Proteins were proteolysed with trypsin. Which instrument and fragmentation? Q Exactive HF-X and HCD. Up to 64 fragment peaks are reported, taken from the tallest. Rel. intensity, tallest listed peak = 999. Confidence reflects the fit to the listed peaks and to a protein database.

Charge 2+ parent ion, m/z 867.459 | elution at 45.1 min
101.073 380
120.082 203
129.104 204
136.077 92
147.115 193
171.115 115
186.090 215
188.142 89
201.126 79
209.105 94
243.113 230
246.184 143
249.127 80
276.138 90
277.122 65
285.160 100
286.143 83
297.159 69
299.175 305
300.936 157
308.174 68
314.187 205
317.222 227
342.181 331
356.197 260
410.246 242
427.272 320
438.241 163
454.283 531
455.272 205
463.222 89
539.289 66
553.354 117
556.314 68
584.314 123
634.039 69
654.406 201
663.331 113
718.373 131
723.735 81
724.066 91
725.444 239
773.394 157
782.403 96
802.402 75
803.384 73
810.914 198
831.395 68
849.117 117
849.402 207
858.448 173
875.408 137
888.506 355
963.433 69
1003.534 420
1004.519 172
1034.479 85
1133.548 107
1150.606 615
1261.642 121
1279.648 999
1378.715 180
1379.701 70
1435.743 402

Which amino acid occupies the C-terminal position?
The residue is lysine (K).

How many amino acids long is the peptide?
Number of residues: 16.

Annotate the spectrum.
- y(1), 147.115
- y(2), 246.184
- y(3), 317.222
- y(4), 454.283
- y(5), 553.354
- y(6), 654.406
- y(7), 725.444
- y(8), 888.506
- y(9), 1003.534
- y(10), 1150.606
- y(11), 1279.648
- y(12), 1378.715
- y(13), 1435.743
- y(13)++, 718.373
- y(14)++, 782.403
- y(15)++, 810.914
- b(2), 171.115
- b(3), 299.175
- b(4), 356.197
- b(5), 455.272
- b(6), 584.314
- y(1)-H2O, 129.104
- y(11)-H2O, 1261.642
- y(14)-H2O++, 773.394
- y(15)-NH3++, 802.402
- b(5)-NH3, 438.241
- a(5), 427.272
- a(6), 556.314
- p-H2O++, 858.448
- internal-GQ, 186.090
- internal-TV, 201.126
- internal-HA, 209.105
- internal-GQG, 243.113
- internal-EF-CO, 249.127
- internal-EF, 277.122
- internal-QGV, 285.160
- internal-GVE, 286.143
- internal-VHA, 308.174
- internal-GQGV, 342.181
- imm. Q, 101.073
- imm. F, 120.082
- imm. Y, 136.077

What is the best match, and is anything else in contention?
#1 IGQGVEFDYATVHAVK | 0.99